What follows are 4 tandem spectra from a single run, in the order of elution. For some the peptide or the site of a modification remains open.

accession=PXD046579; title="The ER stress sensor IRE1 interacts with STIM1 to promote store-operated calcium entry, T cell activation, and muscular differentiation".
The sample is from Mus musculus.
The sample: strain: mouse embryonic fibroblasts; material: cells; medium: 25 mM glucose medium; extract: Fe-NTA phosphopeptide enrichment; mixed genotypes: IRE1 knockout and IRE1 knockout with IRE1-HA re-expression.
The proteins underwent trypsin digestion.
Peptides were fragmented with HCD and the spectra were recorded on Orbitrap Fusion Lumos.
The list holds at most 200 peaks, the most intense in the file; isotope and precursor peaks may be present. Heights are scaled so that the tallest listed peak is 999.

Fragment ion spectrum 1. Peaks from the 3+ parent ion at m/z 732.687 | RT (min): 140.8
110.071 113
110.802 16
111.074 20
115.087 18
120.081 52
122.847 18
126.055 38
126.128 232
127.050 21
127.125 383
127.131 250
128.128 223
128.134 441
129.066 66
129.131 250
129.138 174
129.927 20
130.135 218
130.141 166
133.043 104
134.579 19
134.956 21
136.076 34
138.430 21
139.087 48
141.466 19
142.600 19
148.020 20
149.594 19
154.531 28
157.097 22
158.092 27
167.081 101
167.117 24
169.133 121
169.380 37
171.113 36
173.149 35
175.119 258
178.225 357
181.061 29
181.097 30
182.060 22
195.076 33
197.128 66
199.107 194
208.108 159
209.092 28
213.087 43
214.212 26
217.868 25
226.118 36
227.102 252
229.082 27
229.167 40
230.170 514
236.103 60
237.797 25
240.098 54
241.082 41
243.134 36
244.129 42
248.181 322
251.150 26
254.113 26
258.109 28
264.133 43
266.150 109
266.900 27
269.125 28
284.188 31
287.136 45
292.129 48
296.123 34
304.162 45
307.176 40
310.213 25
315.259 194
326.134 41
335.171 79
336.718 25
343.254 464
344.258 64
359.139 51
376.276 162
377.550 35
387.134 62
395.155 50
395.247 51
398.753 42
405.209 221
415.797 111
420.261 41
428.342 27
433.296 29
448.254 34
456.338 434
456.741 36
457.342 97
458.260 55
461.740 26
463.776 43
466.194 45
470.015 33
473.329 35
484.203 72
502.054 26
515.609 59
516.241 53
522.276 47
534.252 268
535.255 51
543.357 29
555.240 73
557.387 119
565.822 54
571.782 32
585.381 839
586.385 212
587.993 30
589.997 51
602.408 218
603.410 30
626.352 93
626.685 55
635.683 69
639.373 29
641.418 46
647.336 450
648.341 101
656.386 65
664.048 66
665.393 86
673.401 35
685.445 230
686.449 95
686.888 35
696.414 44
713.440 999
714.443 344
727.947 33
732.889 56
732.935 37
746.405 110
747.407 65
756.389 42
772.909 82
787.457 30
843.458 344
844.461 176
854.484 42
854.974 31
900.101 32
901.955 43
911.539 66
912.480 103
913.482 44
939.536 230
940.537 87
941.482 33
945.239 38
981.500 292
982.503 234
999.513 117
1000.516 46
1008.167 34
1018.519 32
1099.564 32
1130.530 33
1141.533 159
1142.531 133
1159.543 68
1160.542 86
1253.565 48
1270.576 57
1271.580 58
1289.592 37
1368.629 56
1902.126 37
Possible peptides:
* (+229.16)-IIEQPEC(+57.02)SS(+79.97)PVIETER | near certain, 98%
Elemental formula: C87[13C]4H152N22[15N]O35PS | Taxon: Mus musculus
What each peak is: b4 (713.44); b3 (585.38); whole tag (230.17); b1 (343.25); y5 (647.34); reporter (128.13); b2 (456.34); reporter (127.13); b4 M+1 (714.44); y7 (843.46); y4 (534.25); y1 (175.12); int(PE) (227.10); reporter (127.13); reporter (129.13); reporter (126.13); b6 (939.54); a4 (685.45); reporter (128.13); y3 (405.21); reporter (130.14); b3 M+1 (586.39); int(PE-CO) (199.11); a1 (315.26); y7 M+1 (844.46); reporter (129.14); reporter (130.14); int(PV-CO) (169.13); a3 (557.39); y9-H3PO4 (999.51); y6 (746.41); Imm-C(cam) (133.04); y8-H3PO4 (912.48); y5 M+1 (648.34); b2 M+1 (457.34); a4 M+1 (686.45); b6 M+1 (940.54); y10-H3PO4 M+1 (1160.54); int(EQPE) (484.20); y10-H3PO4 (1159.54); int(PV) (197.13); a6 (911.54); y6 M+1 (747.41); b1 M+1 (344.26); int(PEC(+57.02)) (387.13); int(EQ-H2O) (240.10); y4-H2O (516.24); y4 M+1 (535.26); y9-H3PO4 M+1 (1000.52); y2-NH3 (287.14); y2 (304.16); y8-H3PO4 M+1 (913.48); b4-NH3 (696.41); y8-H3PO4++ (456.74); int(QP) (226.12); int(IE) (243.13); b7 (1099.56); int(PE-H2O) (209.09); int(EQ) (258.11); a2 (428.34); y1-NH3 (158.09); int(PVI) (310.21)

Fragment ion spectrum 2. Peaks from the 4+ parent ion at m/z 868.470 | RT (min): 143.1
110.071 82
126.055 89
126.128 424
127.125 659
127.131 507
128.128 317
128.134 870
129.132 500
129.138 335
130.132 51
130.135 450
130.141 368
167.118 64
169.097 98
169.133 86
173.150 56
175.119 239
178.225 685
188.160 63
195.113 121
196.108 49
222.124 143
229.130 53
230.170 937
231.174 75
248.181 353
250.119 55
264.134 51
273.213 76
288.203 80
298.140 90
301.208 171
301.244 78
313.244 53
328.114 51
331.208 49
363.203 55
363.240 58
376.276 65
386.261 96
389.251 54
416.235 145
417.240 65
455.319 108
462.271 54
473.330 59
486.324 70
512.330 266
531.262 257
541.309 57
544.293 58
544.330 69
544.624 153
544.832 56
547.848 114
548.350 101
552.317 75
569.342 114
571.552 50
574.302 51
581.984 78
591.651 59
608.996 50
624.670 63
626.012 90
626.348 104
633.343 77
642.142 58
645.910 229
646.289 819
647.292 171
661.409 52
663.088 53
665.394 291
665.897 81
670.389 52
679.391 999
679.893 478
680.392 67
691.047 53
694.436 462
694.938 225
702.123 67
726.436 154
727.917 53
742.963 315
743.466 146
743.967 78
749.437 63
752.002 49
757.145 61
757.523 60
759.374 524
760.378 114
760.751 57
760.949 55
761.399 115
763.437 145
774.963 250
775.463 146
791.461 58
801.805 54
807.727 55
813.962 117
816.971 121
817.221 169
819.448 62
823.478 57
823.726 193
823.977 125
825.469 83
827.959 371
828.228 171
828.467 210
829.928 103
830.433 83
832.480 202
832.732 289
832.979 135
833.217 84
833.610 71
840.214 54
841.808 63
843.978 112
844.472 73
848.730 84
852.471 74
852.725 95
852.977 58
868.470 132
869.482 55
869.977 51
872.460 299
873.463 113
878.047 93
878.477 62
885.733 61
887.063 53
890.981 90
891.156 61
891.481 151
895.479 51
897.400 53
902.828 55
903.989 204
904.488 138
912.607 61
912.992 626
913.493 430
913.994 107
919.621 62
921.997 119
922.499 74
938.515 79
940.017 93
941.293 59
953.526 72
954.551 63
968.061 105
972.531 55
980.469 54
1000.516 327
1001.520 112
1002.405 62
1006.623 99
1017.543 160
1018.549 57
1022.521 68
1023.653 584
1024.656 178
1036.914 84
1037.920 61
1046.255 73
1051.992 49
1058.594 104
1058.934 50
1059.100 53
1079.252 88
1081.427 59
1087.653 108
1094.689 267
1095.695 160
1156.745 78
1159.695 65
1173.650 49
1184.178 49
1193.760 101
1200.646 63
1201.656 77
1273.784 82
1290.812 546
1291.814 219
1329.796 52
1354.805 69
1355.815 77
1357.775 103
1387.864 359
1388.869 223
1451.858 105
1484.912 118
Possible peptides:
* (+229.16)-ADDDIIQK(+229.16)PAETS(+79.97)PPPVAPK(+229.16)PM(+15.99)TLR | very likely, 85%
* (+229.16)-ADDDIIQK(+229.16)PAET(+79.97)SPPPVAPK(+229.16)PM(+15.99)TLR | long shot, 15%
Elemental formula: C142[13C]12H256N34[15N]3O48PS | Taxon: Mus musculus
What each peak is for the first candidate: b8++ (679.39); whole tag (230.17); reporter (128.13); b4 (646.29); reporter (127.13); b13-H3PO4++ (912.99); y7-CH4SO (1023.65); y10-CH4SO (1290.81); b5 (759.37); reporter (127.13); reporter (129.13); b8++ M+1 (679.89); y11-CH4SO++ (694.44); reporter (130.14); b13-H3PO4++ M+1 (913.49); reporter (126.13); b11++ (827.96); reporter (130.14); y11-CH4SO (1387.86); reporter (129.14); b7 (1000.52); reporter (128.13); y12-CH4SO++ (742.96); b6 (872.46); y8-CH4SO (1094.69); y7-CH4SO++ (512.33); b3 (531.26); y12++ (774.96); y1 (175.12); y11-CH4SO++ M+1 (694.94); y11-CH4SO M+1 (1388.87); y10-CH4SO M+1 (1291.81); b11++ M+1 (828.47); y7-CH4SO M+1 (1024.66); b1 (301.21); b4 M+1 (647.29); y8-CH4SO M+1 (1095.70); y11++ (726.44); y12++ M+1 (775.46); y12-CH4SO++ M+1 (743.47); b2 (416.24); b10++ (763.44); prec++++ (868.47); y12-CH4SO (1484.91); y5-CH4SO (569.34); b5 M+1 (760.38); b6 M+1 (873.46); b7 M+1 (1001.52); prec-H3PO4++++ (843.98); y7 (1087.65); b13-H3PO4++ M+2 (913.99); y11 (1451.86); b8 (1357.78); y9-CH4SO (1193.76); prec-CH4SO++++ M+1 (852.73); int(PAE) (298.14); y2 (288.20); y12-CH4SO++ M+2 (743.97); y10 M+1 (1355.82); y5 (633.34); a1 (273.21); whole tag M+1 (231.17); prec-CH4SO++++ (852.47); y7++ (544.33); y10 (1354.81); b8++ M+2 (680.39); b2 M+1 (417.24); b11-NH3++ (819.45); b12++ (878.48); prec-CH4SO++++ M+2 (852.98); y7++ M+1 (544.83); int(PPPVA) (462.27); y3 (389.25); b9++ (727.92); b8-H2O++ (670.39); reporter (130.13)

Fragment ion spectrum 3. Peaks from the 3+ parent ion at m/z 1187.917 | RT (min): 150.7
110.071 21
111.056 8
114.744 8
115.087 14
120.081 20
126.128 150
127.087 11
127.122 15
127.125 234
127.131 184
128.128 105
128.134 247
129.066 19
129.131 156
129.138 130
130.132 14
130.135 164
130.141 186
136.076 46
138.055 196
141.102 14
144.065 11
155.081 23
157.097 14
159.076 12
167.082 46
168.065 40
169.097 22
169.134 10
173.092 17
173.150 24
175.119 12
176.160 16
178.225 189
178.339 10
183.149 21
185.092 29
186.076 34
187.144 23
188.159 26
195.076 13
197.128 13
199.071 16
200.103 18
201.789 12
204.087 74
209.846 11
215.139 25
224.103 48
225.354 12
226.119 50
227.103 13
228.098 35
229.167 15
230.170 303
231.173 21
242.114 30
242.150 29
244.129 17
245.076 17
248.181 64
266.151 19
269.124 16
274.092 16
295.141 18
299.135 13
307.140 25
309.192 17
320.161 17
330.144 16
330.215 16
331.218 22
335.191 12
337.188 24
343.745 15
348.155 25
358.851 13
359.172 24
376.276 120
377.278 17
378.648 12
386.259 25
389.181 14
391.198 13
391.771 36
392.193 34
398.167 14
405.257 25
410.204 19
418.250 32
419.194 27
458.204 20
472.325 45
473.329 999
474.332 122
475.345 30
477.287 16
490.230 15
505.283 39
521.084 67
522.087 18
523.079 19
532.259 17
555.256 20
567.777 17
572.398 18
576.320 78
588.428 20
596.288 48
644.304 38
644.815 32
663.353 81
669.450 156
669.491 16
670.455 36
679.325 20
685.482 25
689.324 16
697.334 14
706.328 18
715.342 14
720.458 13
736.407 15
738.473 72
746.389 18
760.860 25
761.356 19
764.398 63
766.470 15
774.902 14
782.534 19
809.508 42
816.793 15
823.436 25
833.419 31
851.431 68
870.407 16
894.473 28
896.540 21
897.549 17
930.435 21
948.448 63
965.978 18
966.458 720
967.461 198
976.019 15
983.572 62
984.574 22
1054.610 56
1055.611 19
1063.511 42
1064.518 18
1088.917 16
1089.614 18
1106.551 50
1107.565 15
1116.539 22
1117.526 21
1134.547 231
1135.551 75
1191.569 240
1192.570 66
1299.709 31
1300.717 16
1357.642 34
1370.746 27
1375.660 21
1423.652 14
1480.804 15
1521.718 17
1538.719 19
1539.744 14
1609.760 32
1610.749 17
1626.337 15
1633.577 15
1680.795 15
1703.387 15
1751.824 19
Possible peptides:
* (+229.16)-TSSASTSDPAGPSYAAATLQASSAASSAS(+79.97)PVPK(+229.16) | near certain, 99%
Elemental formula: C142[13C]8H244N37[15N]2O58P | Taxon: Mus musculus
What each peak is: y2 (473.33); b8 (966.46); whole tag (230.17); reporter (128.13); b11 (1191.57); reporter (127.13); b10 (1134.55); b8 M+1 (967.46); reporter (130.14); reporter (127.13); reporter (130.14); y4 (669.45); reporter (129.13); reporter (126.13); reporter (129.14); y2 M+1 (474.33); y1 (376.28); reporter (128.13); b5 (663.35); b4 (576.32); b10 M+1 (1135.55); y5-H3PO4 (738.47); b7 (851.43); b11 M+1 (1192.57); b6 (764.40); b8-H2O (948.45); y8-H3PO4 (983.57); y9-H3PO4 (1054.61); a10 (1106.55); int(PAG) (226.12); int(GPS-H2O) (224.10); int(PS-H2O) (167.08); Imm-Y (136.08); y6-H3PO4 (809.51); b9 (1063.51); b3 (505.28); y4 M+1 (670.46); b13-H2O (1357.64); b2 (418.25); b15 (1609.76); b7-H2O (833.42); y12-H3PO4 (1299.71); int(GPS) (242.11); int(PS) (185.09); int(LQ) (242.15); int(PSYA) (419.19); y13-H3PO4 (1370.75); int(PSY) (348.16); int(TL) (215.14); a7 (823.44); y6-H3PO4++ (405.26); int(GP) (155.08); int(TL-CO) (187.14); y8-H3PO4 M+1 (984.57); int(PA) (169.10); b1 (331.22); b10-H2O (1116.54); y7-H3PO4 (896.54); whole tag M+1 (231.17); b13 (1375.66); b17 (1751.82); int(AG) (129.07); y9-H3PO4 M+1 (1055.61); int(PAGPS) (410.20); b14 (1538.72); int(QA) (200.10); b9 M+1 (1064.52); y3 (572.40); b6-H2O (746.39); y7-H3PO4 M+1 (897.55); y1 M+1 (377.28); int(AAT) (244.13); int(AT) (173.09); int(PSY-H2O) (330.14); y12-H3PO4 M+1 (1300.72); a3 (477.29); b16 (1680.80); a6 (736.41); int(PSYAA) (490.23); reporter (127.12); reporter (130.13); int(PA-CO) (141.10); int(PS-CO) (157.10); int(PV) (197.13); int(SA) (159.08); int(GP-CO) (127.09); int(PV-CO) (169.13)

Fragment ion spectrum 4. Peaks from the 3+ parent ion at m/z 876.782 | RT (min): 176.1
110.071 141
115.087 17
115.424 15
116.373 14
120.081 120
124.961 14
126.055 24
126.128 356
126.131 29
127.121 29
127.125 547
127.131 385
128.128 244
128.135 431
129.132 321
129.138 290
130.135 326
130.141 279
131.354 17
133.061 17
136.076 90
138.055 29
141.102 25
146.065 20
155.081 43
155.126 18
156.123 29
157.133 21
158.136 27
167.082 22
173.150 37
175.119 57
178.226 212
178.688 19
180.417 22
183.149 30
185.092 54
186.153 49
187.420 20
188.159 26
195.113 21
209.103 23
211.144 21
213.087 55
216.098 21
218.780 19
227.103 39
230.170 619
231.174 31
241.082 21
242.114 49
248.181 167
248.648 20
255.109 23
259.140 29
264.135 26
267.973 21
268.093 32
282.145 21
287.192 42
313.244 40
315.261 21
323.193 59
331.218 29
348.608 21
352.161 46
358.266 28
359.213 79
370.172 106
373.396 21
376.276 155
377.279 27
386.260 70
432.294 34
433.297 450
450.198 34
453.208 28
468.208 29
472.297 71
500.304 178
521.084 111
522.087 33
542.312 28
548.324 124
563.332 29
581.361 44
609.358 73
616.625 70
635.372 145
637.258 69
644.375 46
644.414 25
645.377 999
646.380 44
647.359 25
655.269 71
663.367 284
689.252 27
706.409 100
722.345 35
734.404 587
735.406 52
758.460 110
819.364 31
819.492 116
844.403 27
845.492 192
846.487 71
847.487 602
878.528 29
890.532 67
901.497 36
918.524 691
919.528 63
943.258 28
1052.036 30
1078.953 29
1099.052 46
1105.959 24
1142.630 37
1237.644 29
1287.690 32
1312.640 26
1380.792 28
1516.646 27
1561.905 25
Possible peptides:
* (+229.16)-GVNYALAPGSQTS(+79.97)DLSLPDGK(+229.16) | likely, 70%
* (+229.16)-GVNYALAPGSQT(+79.97)SDLSLPDGK(+229.16) | long shot, 20%
What each peak is for the first candidate: y4 (645.38); b7 (918.52); whole tag (230.17); b6 (847.49); b5 (734.40); reporter (127.13); y2 (433.30); reporter (128.14); reporter (127.13); reporter (126.13); reporter (130.14); reporter (129.13); reporter (129.14); b4 (663.37); reporter (130.14); reporter (128.13); y6 (845.49); b3 (500.30); y1 (376.28); a4 (635.37); y3 (548.32); a6 (819.49); y5 (758.46); int(PGSQ) (370.17); a5 (706.41); Imm-Y (136.08); b2 (386.26); a7 (890.53); b7 M+1 (919.53); y4++ (323.19); int(PD) (213.09); int(PD-CO) (185.09); b5 M+1 (735.41); int(PGS) (242.11); y4 M+1 (646.38); int(PG) (155.08); b1 (287.19); y9-H3PO4 (1142.63); b7-NH3 (901.50); b11 (1287.69); whole tag M+1 (231.17); int(LP-CO) (183.15); reporter (126.13); reporter (127.12); a2 (358.27); y1 M+1 (377.28); int(SQ) (216.10); int(LP) (211.14)